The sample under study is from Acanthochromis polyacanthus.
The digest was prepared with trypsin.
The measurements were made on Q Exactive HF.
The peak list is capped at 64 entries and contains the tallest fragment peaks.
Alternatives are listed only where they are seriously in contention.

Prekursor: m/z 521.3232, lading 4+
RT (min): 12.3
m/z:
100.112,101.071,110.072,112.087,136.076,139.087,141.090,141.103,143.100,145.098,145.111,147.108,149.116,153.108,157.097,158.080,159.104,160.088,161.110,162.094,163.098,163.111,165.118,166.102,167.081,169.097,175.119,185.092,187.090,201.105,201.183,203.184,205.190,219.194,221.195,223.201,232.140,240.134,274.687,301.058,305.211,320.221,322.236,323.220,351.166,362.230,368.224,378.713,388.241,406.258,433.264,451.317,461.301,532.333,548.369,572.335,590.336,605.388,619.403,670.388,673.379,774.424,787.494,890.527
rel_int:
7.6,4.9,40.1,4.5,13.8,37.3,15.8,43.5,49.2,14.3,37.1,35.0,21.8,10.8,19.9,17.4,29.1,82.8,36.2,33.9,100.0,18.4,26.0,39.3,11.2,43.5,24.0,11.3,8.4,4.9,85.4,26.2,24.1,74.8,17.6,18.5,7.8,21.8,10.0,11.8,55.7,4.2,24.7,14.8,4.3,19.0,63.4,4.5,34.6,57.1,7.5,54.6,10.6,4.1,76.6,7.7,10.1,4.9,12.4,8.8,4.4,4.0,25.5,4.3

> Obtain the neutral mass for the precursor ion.
It is 2081.264 Da, since (m/z − 1.00728) × 4 gives that value.

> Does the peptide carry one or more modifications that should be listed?
Yes. Reportable: an iTRAQ 8-plex tag on the N-terminus, an iTRAQ 8-plex tag on K7 and an iTRAQ 8-plex tag on K12.

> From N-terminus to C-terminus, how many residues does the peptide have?
12 residues.

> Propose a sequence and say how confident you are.
* [iTRAQ8plex]-TPSTTAK[iTRAQ8plex]PAAPK[iTRAQ8plex]: 99%

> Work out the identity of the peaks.
y1: 451.317
y2: 548.369
y2^2: 274.687
y3: 619.403
y5: 787.494
b1: 406.258
b3: 590.336
b3-18: 572.335
b4-18: 673.379
b5-18: 774.424
intact tag: 305.211

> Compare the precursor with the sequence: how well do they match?
Calc. m/z 521.3226, error +1.2 ppm.

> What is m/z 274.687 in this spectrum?
That peak, m/z 274.687, is y2^2: the last 2 residues (PK), charge 2+.

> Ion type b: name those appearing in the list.
b1 and b3.